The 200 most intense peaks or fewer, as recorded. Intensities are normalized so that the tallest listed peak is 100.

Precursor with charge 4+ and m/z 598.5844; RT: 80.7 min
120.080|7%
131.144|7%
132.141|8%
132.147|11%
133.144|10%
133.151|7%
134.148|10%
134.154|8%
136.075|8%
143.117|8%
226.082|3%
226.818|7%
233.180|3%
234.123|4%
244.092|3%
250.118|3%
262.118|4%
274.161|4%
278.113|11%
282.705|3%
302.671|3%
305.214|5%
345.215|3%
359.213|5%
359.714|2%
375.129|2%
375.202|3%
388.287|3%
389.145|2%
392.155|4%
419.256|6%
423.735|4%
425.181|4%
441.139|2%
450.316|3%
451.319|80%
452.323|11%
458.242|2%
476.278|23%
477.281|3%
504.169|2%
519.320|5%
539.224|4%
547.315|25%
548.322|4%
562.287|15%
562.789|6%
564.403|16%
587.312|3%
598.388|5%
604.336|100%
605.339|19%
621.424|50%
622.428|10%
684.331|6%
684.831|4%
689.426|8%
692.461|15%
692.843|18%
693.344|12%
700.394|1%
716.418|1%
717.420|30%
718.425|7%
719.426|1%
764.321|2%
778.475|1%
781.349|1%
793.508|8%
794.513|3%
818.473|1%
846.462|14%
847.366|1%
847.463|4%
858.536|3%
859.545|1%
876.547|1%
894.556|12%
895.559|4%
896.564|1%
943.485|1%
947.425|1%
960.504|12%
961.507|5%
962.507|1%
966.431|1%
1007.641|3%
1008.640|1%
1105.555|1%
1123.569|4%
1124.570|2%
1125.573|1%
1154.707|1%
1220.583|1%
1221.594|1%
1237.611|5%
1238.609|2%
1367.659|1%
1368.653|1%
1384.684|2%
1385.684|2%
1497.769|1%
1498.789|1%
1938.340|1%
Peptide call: (tmtpro)-NGAGIENYNFITTAGLK(tmtpro)
Conf.: 0.99
Modified residues: a TMTpro tag on the N-terminus and a TMTpro tag on K17
Mass error: -0.3 ppm
Share of listed intensity explained: 83%
Bond coverage: 16 of 16
Precursor neutral mass: 2390.308 Da
Marked peaks: {"604.336": "b(4)", "451.319": "y(1)", "621.424": "y(3)", "717.420": "b(5)", "547.315": "b(3)", "476.278": "b(2)", "605.339": "b(4)+i", "564.403": "y(2)", "692.461": "y(4)", "846.462": "b(6)", "960.504": "b(7)", "894.556": "y(6)", "132.147": "tag reporter", "452.323": "y(1)+i", "278.113": "internal NY", "622.428": "y(3)+i", "134.148": "tag reporter", "133.144": "tag reporter", "136.075": "Y immonium", "132.141": "tag reporter", "689.426": "a(5)", "134.154": "tag reporter", "793.508": "y(5)", "133.151": "tag reporter", "120.080": "F immonium", "131.144": "tag reporter", "718.425": "b(5)+i", "419.256": "b(1)", "519.320": "a(3)", "305.214": "tag ion", "1237.611": "b(9)", "961.507": "b(7)+i", "392.155": "internal NYN", "847.463": "b(6)+i", "1123.569": "b(8)", "262.118": "internal NF", "425.181": "internal YNF", "548.322": "b(3)+i", "895.559": "y(6)+i", "234.123": "internal NF-CO", "539.224": "internal NYNF", "244.092": "internal EN", "282.705": "y(2)(2+)", "250.118": "internal NY-CO", "1007.641": "y(7)", "794.513": "y(5)+i", "587.312": "b(4)-NH3", "226.082": "internal EN-H2O", "375.202": "internal NFI", "477.281": "b(2)+i", "1238.609": "b(9)+i", "1384.684": "b(10)", "1124.570": "b(8)+i", "1385.684": "b(10)+i", "716.418": "y(10)(2+)", "1220.583": "b(9)-NH3", "943.485": "b(7)-NH3", "700.394": "b(5)-NH3", "719.426": "b(5)+2i", "896.564": "y(6)+2i", "818.473": "a(6)", "876.547": "y(6)-H2O", "962.507": "b(7)+2i", "1367.659": "b(10)-NH3", "1008.640": "y(7)+i", "1221.594": "b(9)-NH3+i", "1368.653": "b(10)-NH3+i", "1125.573": "b(8)+2i", "1154.707": "y(8)", "1497.769": "b(11)", "1105.555": "b(8)-H2O"}

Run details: Proteins were digested with trypsin. Recorded on Orbitrap Fusion Lumos.